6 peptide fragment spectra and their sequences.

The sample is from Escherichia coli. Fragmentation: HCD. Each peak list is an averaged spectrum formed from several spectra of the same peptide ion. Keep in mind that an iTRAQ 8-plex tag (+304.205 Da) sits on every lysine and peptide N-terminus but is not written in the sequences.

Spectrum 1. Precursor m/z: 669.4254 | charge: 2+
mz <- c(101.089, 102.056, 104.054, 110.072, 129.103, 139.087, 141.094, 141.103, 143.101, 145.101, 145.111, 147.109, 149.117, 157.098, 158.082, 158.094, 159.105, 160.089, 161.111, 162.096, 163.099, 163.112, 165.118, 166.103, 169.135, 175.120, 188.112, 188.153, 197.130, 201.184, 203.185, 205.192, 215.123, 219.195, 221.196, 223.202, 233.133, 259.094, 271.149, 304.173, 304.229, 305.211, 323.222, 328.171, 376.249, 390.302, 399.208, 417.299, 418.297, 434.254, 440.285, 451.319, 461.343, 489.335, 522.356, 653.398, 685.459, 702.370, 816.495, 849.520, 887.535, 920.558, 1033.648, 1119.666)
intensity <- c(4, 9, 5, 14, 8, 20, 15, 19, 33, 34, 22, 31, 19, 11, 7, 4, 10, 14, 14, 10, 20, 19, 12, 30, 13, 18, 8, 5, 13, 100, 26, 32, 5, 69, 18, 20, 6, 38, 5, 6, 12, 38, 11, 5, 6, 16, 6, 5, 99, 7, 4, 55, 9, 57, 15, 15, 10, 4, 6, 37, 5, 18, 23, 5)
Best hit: LAPVMAK
Estimated confidence: 99%
Annotation: 451.319 y1 | 522.356 y2 | 653.398 y3 | 849.520 y5 | 920.558 y6 | 418.297 b1 | 489.335 b2 | 685.459 b4 | 816.495 b5 | 887.535 b6 | 390.302 a1 | 461.343 a2 | 328.171 int PVM | 399.208 int APVM | 104.054 immonium M | 305.211 tag ion

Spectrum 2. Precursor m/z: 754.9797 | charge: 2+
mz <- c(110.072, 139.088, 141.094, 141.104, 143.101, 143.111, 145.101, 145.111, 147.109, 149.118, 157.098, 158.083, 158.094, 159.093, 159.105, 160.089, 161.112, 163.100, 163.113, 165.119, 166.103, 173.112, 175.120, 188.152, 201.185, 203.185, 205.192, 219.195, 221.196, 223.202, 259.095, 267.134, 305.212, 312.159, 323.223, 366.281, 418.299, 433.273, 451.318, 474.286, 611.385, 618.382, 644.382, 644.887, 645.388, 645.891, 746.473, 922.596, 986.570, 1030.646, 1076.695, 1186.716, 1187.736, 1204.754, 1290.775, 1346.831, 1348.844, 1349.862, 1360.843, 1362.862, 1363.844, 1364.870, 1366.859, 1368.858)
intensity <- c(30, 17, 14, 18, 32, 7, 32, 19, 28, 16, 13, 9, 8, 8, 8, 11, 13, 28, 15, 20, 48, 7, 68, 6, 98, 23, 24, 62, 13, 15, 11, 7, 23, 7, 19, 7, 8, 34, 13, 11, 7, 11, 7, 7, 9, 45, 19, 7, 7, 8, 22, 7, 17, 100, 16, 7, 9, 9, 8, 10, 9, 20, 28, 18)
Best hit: QGKIWIR
Estimated confidence: 99%
Annotation: 175.120 y1 | 474.286 y3 | 1076.695 y6 | 433.273 b1 | 922.596 b3 | 611.385 b5(2+) | 158.094 y1-17 | 746.473 parent-17(2+) | 159.093 immonium W | 305.212 tag ion

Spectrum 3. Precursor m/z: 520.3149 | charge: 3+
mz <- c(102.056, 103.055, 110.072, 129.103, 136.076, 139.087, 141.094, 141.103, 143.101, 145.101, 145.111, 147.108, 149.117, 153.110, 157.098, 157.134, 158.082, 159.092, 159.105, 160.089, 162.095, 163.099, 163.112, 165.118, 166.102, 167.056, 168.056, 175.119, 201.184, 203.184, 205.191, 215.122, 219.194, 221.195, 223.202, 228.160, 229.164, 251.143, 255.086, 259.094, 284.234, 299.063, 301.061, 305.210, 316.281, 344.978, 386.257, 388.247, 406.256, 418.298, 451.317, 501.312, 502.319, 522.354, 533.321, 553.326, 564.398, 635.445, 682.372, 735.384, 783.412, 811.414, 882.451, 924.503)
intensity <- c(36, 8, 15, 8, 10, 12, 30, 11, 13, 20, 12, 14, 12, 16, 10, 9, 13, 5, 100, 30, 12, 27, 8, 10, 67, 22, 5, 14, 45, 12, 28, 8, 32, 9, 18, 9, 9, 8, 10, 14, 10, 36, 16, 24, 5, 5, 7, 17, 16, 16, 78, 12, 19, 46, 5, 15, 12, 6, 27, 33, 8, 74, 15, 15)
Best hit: TFEELLAK
Estimated confidence: 99%
Annotation: 451.317 y1 | 522.354 y2 | 635.445 y3 | 406.256 b1 | 553.326 b2 | 682.372 b3 | 811.414 b4 | 924.503 b5 | 783.412 a4 | 102.056 immonium E | 305.210 tag ion

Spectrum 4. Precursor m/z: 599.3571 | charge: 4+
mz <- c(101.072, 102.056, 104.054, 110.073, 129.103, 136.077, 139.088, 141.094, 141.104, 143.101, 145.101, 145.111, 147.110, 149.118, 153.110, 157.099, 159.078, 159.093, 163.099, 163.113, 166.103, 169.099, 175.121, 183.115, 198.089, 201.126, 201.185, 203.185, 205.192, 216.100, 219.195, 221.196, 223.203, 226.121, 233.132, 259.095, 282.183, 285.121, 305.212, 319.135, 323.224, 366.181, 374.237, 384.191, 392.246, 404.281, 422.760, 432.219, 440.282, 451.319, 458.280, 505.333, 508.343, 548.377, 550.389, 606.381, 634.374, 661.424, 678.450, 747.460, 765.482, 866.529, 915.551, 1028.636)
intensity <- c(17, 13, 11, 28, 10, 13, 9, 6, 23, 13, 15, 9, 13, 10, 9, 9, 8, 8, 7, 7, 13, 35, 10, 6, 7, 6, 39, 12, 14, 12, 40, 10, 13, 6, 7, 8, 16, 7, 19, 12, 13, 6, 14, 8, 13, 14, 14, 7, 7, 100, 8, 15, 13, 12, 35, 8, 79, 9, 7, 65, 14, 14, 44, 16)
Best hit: SLELPAIVGTGSVTSQVK
Estimated confidence: 99%
Annotation: 451.319 y1 | 550.389 y2 | 678.450 y3 | 765.482 y4 | 866.529 y5 | 392.246 b1 | 505.333 b2 | 634.374 b3 | 747.460 b4 | 915.551 b6 | 1028.636 b7 | 661.424 y3-17 | 374.237 y4-18(2+) | 606.381 a3 | 129.103 int VG-28 | 141.104 int PA-28 | 157.099 int VG | 159.078 int GT | 169.099 int PA | 183.115 int VT-18 | 198.089 int SQ-18 | 201.126 int VT | 216.100 int SQ | 282.183 int LPA | 101.072 immonium Q | 102.056 immonium E | 305.212 tag ion

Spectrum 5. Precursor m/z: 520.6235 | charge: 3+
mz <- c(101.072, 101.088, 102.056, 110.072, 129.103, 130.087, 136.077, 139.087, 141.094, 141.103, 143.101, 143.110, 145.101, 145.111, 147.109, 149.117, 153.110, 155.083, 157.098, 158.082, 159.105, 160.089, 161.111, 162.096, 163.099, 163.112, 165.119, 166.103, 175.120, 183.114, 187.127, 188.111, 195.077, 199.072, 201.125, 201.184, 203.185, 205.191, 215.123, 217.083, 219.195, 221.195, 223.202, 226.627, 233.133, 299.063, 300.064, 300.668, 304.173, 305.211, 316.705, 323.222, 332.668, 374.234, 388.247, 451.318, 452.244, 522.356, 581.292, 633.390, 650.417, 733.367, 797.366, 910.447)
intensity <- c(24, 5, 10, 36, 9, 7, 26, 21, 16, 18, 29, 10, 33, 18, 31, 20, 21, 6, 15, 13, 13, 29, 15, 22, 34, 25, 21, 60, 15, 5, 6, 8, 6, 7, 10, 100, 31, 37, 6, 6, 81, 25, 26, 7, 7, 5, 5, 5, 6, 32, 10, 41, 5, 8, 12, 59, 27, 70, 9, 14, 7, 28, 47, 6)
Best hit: M[+15.9949]ETDLQAK
Estimated confidence: 99%
Annotation: 451.318 y1 | 522.356 y2 | 650.417 y3 | 452.244 b1 | 581.292 b2 | 797.366 b4 | 910.447 b5 | 633.390 y3-17 | 733.367 b4-64 | 101.072 immonium Q | 102.056 immonium E | 305.211 tag ion

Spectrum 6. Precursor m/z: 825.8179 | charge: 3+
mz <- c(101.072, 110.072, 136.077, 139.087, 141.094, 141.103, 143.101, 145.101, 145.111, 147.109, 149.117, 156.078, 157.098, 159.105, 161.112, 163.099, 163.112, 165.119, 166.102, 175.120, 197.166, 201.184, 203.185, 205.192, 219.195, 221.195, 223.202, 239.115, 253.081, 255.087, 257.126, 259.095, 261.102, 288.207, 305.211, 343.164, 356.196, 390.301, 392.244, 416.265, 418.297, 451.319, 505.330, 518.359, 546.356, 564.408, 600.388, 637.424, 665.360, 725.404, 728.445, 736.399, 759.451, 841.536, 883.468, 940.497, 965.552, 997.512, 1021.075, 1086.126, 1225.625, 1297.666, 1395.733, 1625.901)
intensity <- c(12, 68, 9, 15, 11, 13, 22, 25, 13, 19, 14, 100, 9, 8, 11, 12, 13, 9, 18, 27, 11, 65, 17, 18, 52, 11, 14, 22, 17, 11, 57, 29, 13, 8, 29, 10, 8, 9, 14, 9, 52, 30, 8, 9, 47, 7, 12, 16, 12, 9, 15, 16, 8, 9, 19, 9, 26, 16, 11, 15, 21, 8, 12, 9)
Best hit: LQPLSDEDKLQALQLR
Estimated confidence: 99%
Annotation: 175.120 y1 | 288.207 y2 | 416.265 y3 | 600.388 y5 | 728.445 y6 | 841.536 y7 | 637.424 y8(2+) | 759.451 y10(2+) | 965.552 y14(2+) | 418.297 b1 | 546.356 b2 | 1021.075 y15-17(2+) | 1086.126 b14-17(2+) | 390.301 a1 | 518.359 a2 | 101.072 immonium Q | 305.211 tag ion